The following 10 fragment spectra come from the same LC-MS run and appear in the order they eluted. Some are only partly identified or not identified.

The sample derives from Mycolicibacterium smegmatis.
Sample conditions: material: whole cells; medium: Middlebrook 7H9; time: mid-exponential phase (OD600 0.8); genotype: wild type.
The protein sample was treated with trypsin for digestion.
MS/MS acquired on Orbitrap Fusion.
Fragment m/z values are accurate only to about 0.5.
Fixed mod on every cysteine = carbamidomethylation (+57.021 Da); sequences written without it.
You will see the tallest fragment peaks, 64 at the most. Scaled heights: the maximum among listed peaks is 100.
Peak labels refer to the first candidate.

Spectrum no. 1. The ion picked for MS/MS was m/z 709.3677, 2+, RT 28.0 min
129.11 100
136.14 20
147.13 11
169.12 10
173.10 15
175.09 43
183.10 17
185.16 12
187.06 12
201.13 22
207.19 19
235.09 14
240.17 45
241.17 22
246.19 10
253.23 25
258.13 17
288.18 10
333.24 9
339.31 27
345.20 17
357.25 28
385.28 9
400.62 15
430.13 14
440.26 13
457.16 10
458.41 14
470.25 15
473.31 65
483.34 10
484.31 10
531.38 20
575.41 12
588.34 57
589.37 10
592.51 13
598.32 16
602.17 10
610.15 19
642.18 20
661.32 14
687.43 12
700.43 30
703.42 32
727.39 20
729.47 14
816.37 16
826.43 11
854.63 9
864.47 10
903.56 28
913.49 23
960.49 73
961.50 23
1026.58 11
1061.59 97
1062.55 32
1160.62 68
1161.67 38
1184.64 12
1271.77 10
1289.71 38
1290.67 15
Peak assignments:
175.09,y1 +R
288.18,y2 +L
473.31,y4 +GQ
588.34,y5 +D
703.42,y6 +D
816.37,y7 +L
903.56,y8 +S
960.49,y9 +G
1061.59,y10 +T
531.38,y10^2
1160.62,y11 +V
1289.71,y12 +E
258.13,b2 +KE
357.25,b3 +V
458.41,b4 +T
240.17,b2-H2O
339.31,b3-H2O
440.26,b4-H2O
687.43,a7
700.43,p-H2O^2
589.37,y5+i
961.50,y9+i
1062.55,y10+i
1161.67,y11+i
1290.67,y12+i
Interpretation: KEVTGSLDDGQLR, probability 0.99
Precursor mass error: -0.0 ppm; Matched intensity: 57%; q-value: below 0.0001

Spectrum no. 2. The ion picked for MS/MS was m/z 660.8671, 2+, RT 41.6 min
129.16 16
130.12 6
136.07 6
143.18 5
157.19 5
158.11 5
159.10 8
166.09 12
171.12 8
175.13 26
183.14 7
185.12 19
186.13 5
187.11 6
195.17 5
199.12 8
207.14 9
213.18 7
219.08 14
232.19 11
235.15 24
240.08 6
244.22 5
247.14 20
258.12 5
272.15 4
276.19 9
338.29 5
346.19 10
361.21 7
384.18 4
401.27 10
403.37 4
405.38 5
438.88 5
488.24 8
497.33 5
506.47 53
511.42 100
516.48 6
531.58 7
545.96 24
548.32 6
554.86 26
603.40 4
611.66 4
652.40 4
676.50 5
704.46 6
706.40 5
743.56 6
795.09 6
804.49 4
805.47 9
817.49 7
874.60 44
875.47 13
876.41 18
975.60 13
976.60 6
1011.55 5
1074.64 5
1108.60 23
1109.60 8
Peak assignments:
175.13,y1 +R
403.37,y3 +LD
603.40,y5 +AE
704.46,y6 +T
817.49,y7 +L
874.60,y8 +G
1011.55,y9 +H
506.47,y9^2
1108.60,y10 +P
554.86,y10^2
213.18,b2 +VI
157.19,y1-H2O
158.11,y1-NH3
272.15,y2-H2O
545.96,y10-H2O^2
195.17,b2-H2O
185.12,a2
875.47,y8+i
1109.60,y10+i
Interpretation: VIPHGLTAELDR, probability 0.99
Precursor mass error: -0.1 ppm; Matched intensity: 39%; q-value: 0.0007; Protein: Phosphoribosylformylglycinamidine cyclo-ligase (purM, A0R4D8); Position in protein: 268-279

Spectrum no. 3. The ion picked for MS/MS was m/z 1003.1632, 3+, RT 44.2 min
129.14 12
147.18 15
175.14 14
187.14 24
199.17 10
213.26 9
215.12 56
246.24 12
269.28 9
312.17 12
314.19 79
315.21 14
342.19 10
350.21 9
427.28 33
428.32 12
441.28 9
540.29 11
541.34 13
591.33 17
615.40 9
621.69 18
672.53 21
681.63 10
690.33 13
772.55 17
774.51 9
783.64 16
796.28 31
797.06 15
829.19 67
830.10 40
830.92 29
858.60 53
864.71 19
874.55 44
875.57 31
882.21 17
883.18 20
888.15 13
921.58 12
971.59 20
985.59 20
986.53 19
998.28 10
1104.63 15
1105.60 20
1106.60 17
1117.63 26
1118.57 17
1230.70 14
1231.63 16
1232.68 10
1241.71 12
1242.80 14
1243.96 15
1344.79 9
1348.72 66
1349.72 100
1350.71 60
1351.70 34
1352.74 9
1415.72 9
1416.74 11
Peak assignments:
175.14,y1 +R
1349.72,y12
1117.63,y10-H2O
1230.70,y11-H2O
1231.63,y11-NH3
541.34,a5
1118.57,y10-H2O+i
1350.71,y12+i
Interpretation: ETLQPELACAISTDETIMAELFGALQR, probability 0.60

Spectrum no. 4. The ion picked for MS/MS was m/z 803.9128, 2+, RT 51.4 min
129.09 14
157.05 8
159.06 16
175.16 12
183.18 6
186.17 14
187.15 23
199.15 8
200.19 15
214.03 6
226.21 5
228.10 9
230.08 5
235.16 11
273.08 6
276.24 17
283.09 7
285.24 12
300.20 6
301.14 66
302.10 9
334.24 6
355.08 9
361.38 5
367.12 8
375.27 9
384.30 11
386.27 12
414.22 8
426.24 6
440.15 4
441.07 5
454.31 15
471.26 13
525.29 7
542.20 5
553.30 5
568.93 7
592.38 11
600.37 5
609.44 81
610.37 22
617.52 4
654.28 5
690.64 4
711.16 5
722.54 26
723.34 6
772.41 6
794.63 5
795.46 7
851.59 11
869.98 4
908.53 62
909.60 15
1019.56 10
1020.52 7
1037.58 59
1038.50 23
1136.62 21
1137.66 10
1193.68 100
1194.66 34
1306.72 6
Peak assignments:
175.16,y1 +R
276.24,y2 +T
375.27,y3 +V
609.44,y5 +PH
722.54,y6 +I
851.59,y7 +E
426.24,y7^2
908.53,y8 +G
1037.58,y9 +E
1136.62,y10 +V
568.93,y10^2
1193.68,y11 +G
1306.72,y12 +I
711.16,y13^2 +N
187.15,b2 +DA
301.14,b3 +N
414.22,b4 +I
471.26,b5 +G
592.38,y5-NH3
1019.56,y9-H2O
283.09,b3-H2O
454.31,b5-NH3
553.30,b6-NH3
159.06,a2
273.08,a3
386.27,a4
610.37,y5+i
723.34,y6+i
909.60,y8+i
1038.50,y9+i
1137.66,y10+i
1194.66,y11+i
Interpretation: DANIGVEGEIPHVTR, probability 0.99
Precursor mass error: -0.0 ppm; Matched intensity: 75%; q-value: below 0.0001; Protein: Linear gramicidin synthetase subunit D (mps2, Q3L891); Position in protein: 2529-2543

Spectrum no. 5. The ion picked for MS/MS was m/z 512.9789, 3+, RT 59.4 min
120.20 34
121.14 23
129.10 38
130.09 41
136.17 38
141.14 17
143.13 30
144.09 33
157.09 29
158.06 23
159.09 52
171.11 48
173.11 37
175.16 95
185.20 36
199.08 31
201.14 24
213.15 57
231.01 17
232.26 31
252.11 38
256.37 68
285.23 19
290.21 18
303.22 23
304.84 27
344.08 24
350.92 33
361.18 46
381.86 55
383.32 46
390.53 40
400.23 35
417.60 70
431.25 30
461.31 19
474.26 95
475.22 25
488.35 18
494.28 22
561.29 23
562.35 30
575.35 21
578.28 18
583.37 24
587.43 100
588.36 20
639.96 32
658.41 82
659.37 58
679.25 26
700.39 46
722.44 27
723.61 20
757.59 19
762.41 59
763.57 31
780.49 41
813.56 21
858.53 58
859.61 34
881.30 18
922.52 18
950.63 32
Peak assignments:
175.16,y1 +R
290.21,y2 +D
361.18,y3 +A
474.26,y4 +I
587.43,y5 +L
658.41,y6 +A
757.59,y7 +V
858.53,y8 +T
578.28,y11^2 +QPA
383.32,b3 +RLL
256.37,b4^2 +Q
304.84,b5^2 +P
780.49,b7 +AT
950.63,b9 +VA
157.09,y1-H2O
344.08,y3-NH3
494.28,b4-NH3
129.10,a1
475.22,y4+i
588.36,y5+i
859.61,y8+i
Interpretation: RLLQPATVALIADR, probability 0.99
Precursor mass error: +0.1 ppm; Matched intensity: 40%; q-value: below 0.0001; Protein: tRNA (guanine-N(7)-)-methyltransferase (trmB, I7G1F8); Position in protein: 177-190

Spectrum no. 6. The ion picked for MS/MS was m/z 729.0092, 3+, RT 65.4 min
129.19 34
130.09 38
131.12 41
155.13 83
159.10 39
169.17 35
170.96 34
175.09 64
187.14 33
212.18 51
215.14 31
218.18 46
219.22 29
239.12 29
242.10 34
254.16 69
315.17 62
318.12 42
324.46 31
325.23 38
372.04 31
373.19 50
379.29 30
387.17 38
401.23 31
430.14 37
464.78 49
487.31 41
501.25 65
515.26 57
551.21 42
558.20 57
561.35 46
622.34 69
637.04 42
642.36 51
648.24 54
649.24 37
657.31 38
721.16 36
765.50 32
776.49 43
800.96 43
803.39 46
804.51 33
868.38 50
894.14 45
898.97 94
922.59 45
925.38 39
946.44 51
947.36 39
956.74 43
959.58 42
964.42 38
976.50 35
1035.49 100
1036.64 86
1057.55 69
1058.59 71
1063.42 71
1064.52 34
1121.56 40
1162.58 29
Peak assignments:
218.18,y2 +AK
515.26,y5 +PAE
976.50,y9
1162.58,y10 +W
956.74,y16^2
159.10,immonium W
Interpretation: ICNEQLQHWFEANPAEAK, probability 0.90; else RDDNFQTSVPGVFVAGDM(+15.99)GR with an M+1 precursor, probability 0.05
More than one sequence is compatible with the scan.
Precursor mass error: -0.0 ppm; Matched intensity: 8%; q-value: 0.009; Protein: DNA gyrase subunit B (gyrB, A0QNE0); Position in protein: 387-404

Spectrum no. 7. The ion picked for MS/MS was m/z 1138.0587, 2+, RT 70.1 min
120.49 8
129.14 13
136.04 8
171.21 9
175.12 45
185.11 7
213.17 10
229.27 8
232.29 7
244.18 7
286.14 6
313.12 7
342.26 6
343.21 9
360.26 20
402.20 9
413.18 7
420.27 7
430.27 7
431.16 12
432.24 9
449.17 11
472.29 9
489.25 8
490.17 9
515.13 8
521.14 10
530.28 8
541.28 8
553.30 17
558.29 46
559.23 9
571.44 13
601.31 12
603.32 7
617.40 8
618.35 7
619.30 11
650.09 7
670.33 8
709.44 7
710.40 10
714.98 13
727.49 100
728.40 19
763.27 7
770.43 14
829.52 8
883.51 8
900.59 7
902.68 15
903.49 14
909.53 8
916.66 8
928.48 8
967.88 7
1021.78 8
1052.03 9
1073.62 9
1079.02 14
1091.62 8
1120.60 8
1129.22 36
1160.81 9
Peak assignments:
175.12,y1 +R
430.27,y3 +VR
727.49,y6 +PAE
714.98,y12^2
1073.62,y19^2
449.17,b4
619.30,b6 +VA
313.12,y2-H2O
413.18,y3-NH3
541.28,y4-H2O
709.44,y6-H2O
710.40,y6-NH3
213.17,b2-H2O
431.16,b4-H2O
530.28,b5-H2O
601.31,b6-H2O
1129.22,p-H2O^2
728.40,y6+i
Interpretation: ETFAVAVESNAWQDPAEVRR, probability 0.90
Precursor mass error: -0.0 ppm; Matched intensity: 42%; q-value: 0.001; Protein: Putative ligase MSMEG_5435/MSMEI_5285 (MSMEG_5435, A0R3D6); Position in protein: 479-498

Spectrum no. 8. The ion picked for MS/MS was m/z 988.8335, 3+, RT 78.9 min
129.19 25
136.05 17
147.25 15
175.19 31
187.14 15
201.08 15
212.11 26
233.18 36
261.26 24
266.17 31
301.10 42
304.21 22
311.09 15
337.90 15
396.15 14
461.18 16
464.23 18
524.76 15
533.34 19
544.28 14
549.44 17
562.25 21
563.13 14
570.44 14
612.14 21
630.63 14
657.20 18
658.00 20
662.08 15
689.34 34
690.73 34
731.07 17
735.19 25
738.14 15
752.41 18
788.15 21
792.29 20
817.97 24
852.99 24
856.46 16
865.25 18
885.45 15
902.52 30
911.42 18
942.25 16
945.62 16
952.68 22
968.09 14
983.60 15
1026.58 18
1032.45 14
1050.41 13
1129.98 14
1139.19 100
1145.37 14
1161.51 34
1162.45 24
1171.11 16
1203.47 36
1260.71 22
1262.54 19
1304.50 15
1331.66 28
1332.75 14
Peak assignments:
175.19,y1 +R
304.21,y2 +E
570.44,y4 +HE
657.20,y5 +S
1161.51,y9
1260.71,y10 +V
1331.66,y11 +A
735.19,y12^2 +H
261.26,b2 +FI
852.99,b15^2
1032.45,b18^2 +VME
233.18,a2
533.34,a4 or b9-H2O^2
689.34,b5 or y18^3
902.52,b16^2 or y23^3
968.09,b17^2 or y17-H2O^2
136.05,immonium Y
1162.45,y9+i
1332.75,y11+i
Interpretation: FIYHKPLLAGDQLHAVMEIMSHEER, probability 0.99
Precursor mass error: +0.0 ppm; Matched intensity: 32%; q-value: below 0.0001; Protein: UPF0336 protein MSMEI_1304 (MSMEI_1304, I7FFY1); Position in protein: 91-115

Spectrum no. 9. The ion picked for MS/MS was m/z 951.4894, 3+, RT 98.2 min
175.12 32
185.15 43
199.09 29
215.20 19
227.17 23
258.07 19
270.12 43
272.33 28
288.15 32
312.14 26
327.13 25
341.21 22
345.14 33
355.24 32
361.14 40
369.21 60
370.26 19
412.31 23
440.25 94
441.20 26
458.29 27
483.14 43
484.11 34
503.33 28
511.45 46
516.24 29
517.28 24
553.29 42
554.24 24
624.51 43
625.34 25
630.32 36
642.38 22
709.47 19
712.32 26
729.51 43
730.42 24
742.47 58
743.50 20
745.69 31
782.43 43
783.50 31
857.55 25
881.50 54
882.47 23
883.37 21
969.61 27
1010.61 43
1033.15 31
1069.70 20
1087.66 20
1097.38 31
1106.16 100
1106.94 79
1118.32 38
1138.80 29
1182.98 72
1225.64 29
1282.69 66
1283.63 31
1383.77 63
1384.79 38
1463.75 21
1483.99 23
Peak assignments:
175.12,y1 +R
312.14,y2 +H
369.21,y3 +G
440.25,y4 +A
553.29,y5 +L
624.51,y6 +A
782.43,y8 +GT
881.50,y9 +V
1138.80,y12 +GAE
1225.64,y13 +S
1282.69,y14 +G
1383.77,y15 +T
1106.16,y23^2
185.15,b2 +LA
642.38,b7
1010.61,y10 or b11
370.26,y3+i
441.20,y4+i
882.47,y9+i
1283.63,y14+i
1384.79,y15+i
Interpretation: LASEAGLPDGVFNVVTGSGAEVGTALAGHR, probability 0.99
Precursor mass error: -0.0 ppm; Matched intensity: 41%; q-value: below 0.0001

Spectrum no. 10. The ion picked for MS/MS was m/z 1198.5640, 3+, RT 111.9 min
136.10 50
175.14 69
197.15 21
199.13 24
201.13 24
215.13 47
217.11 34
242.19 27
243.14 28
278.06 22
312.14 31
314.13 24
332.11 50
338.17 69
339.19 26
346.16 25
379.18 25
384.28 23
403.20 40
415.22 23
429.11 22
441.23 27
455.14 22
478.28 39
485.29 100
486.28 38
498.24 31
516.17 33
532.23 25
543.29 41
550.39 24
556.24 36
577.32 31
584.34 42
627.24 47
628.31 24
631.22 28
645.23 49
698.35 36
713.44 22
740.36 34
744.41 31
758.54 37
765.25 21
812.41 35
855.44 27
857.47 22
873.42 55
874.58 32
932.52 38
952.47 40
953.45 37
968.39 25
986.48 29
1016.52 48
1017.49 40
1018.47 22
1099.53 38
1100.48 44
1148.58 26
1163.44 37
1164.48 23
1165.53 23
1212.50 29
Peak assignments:
175.14,y1 +R
338.17,y2 +Y
485.29,y3 +F
584.34,y4 +V
698.35,y5 +N
812.41,y6 +N
1016.52,y8 +GM(+15.99)
1163.44,y9 +M(+15.99)
243.14,b2 +EI
645.23,b6
873.42,b8 +LD
986.48,b9 +I
1099.53,b10 +L
550.39,b10^2
932.52,b17^2
312.14,b3-H2O
441.23,b4-H2O
556.24,b5-H2O
627.24,b6-H2O
740.36,b7-H2O
855.44,b8-H2O
215.13,a2
968.39,b9-H2O or b18^2
136.10,immonium Y
486.28,y3+i
628.31,b6-H2O+i
874.58,b8+i
1164.48,y9+i
Interpretation: EISEDALDILSEEAYNAALGAAAIM(+15.99)GM(+15.99)NNVFYR, probability 0.90
Precursor mass error: +0.0 ppm; Matched intensity: 52%; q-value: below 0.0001; Protein: Alkyl hydroperoxide reductase AhpD (ahpD, Q50441); Position in protein: 54-86